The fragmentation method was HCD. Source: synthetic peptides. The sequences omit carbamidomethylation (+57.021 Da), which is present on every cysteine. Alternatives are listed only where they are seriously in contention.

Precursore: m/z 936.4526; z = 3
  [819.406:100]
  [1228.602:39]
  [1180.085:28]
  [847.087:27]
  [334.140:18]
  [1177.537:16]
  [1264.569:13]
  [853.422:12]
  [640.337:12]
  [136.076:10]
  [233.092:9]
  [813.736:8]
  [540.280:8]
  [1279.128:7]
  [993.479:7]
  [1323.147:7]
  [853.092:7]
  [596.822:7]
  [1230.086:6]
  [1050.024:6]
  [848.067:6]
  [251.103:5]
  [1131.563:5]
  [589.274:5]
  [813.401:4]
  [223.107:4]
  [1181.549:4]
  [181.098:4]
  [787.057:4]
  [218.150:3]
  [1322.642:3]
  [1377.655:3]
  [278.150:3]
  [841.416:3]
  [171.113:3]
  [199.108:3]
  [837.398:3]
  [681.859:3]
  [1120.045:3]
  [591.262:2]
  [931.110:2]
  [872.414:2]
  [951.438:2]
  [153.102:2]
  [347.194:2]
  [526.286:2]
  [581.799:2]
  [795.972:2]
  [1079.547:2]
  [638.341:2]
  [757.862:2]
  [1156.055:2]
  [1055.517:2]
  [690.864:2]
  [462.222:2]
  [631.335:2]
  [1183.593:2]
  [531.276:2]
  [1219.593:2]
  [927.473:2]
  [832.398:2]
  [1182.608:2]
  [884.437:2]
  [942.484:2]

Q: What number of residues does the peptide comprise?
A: Its length is 25 residues.

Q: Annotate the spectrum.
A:
ion	m/z
y2	218.150
y3	347.194
y4	462.222
y5	591.262
y7	837.398
y8	951.438
y10	1177.537
y10++	589.274
y11	1264.569
y12	1377.655
y13++	757.862
y16++	872.414
y18++	993.479
y19++	1050.024
y20++	1131.563
y21++	1180.085
y22++	1228.602
y22+++	819.406
y23++	1279.128
y23+++	853.092
y24++	1322.642
b2	251.103
y22-H2O++	1219.593
b2-H2O	233.092
b3-H2O	334.140
a2	223.107
int. TP-CO	171.113
int. TP-H2O	181.098
int. TP	199.108
immonium Y	136.076
y23+++ 13C	853.422
y24++ 13C	1323.147

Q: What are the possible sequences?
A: {"YSTPPYLLEAASHLSPENFVEDEAK": "99%"}